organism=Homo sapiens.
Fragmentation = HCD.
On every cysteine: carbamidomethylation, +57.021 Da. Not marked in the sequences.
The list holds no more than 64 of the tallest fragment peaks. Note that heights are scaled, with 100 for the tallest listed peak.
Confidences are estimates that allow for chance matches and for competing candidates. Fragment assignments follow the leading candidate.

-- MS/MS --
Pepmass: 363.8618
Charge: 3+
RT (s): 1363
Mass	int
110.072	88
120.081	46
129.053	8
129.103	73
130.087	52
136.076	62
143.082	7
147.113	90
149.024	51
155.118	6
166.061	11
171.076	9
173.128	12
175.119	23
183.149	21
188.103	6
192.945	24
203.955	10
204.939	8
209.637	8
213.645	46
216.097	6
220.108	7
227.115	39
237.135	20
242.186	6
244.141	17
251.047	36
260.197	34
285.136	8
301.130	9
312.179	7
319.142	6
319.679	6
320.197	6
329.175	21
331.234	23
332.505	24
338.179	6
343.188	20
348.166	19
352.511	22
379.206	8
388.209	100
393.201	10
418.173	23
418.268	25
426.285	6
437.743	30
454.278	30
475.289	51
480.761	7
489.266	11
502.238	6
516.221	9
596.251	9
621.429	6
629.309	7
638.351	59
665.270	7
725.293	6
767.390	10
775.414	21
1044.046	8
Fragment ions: 147.113 y1 +K, 260.197 y2 +L, 331.234 y3 +A, 418.268 y4 +S, 209.637 y4++, 475.289 y5 +G, 638.351 y6 +Y, 319.679 y6++, 775.414 y7 +H, 388.209 y7++, 437.743 y8++ +V, 216.097 b2 +NT, 129.103 y1-H2O, 130.087 y1-NH3, 242.186 y2-H2O, 379.206 y7-H2O++, 188.103 a2, 237.135 internal-VH, 301.130 internal-HY, 110.072 imm H, 136.076 imm Y
Proposed peptides:
  NTVHYGSALK (99%)
Modifications: none
Chemical formula: C48H76N14O15
Monoisotopic mass: 1088.5615 Da
Precursor mass error: +1.9 ppm
Backbone bonds with an ion: 8 of 9
Species: Homo sapiens
Neutral mass: 1088.564 Da